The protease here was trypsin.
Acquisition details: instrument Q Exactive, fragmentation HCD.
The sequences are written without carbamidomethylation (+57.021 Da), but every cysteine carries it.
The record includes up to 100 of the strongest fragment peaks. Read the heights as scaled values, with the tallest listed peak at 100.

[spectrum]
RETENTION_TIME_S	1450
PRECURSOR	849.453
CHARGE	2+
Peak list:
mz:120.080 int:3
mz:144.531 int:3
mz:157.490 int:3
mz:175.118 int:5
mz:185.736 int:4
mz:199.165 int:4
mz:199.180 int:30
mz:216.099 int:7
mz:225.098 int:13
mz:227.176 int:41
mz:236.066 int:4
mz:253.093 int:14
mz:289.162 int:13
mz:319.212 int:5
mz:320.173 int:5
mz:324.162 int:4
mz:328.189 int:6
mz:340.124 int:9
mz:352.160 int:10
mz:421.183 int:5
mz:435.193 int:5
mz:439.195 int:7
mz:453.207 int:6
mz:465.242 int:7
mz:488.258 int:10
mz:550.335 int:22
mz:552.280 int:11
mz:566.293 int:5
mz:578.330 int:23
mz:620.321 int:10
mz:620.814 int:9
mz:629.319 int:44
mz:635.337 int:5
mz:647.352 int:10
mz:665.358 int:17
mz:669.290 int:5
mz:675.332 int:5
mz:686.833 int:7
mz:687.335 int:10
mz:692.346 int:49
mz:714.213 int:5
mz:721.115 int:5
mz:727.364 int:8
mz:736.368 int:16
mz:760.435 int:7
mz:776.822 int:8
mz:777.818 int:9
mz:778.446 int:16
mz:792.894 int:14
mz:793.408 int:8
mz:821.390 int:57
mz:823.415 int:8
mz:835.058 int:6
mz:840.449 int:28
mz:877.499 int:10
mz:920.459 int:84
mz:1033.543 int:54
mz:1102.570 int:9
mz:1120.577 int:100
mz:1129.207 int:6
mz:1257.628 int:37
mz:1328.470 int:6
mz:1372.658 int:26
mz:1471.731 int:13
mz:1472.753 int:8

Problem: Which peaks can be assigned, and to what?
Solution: {"y1": 175.118, "y3": 289.162, "y5": 488.258, "y7": 692.346, "y8": 821.390, "y9": 920.459, "y10": 1033.543, "y11": 1120.577, "y12": 1257.628, "y12++": 629.319, "y13": 1372.658, "y13++": 686.833, "y14": 1471.731, "y14++": 736.368, "b2": 227.176, "b5": 578.330, "b6": 665.358, "b7": 778.446, "y11-H2O": 1102.570, "y11-NH3++": 552.280, "y14-H2O++": 727.364, "b6-H2O": 647.352, "b7-H2O": 760.435, "a2": 199.180, "a5": 550.335, "prec-H2O++": 840.449, "int. HS": 225.098, "int. DH": 253.093, "int. LVD": 328.189, "int. DHS": 340.124, "int. VDH": 352.160, "int. VDHS": 439.195, "int. DHSI": 453.207, "int. LVDH": 465.242, "immonium F": 120.080, "y13++ 13C": 687.335}

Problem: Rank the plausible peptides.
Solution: ILVDHSIVEGFAQGGR
Chance of being right: 98%
Competing matches: n/a

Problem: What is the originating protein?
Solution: Acid beta-fructofuranosidase 3, vacuolar (BFRUCT3, Q43348, Arabidopsis thaliana), residues 575 to 590 (not unique: other genes encoding it, 5).

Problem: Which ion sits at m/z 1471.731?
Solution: m/z 1471.731 is labelled y14, which refers to the last 14 residues (VDHSIVEGFAQGGR), charge 1+.

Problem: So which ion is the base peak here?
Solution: That's y11 at m/z 1120.577, in other words the last 11 residues (SIVEGFAQGGR), charge 1+.

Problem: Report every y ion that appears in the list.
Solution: y1, y3, y5, y7, y8, y9, y10, y11, y12, y13 and y14.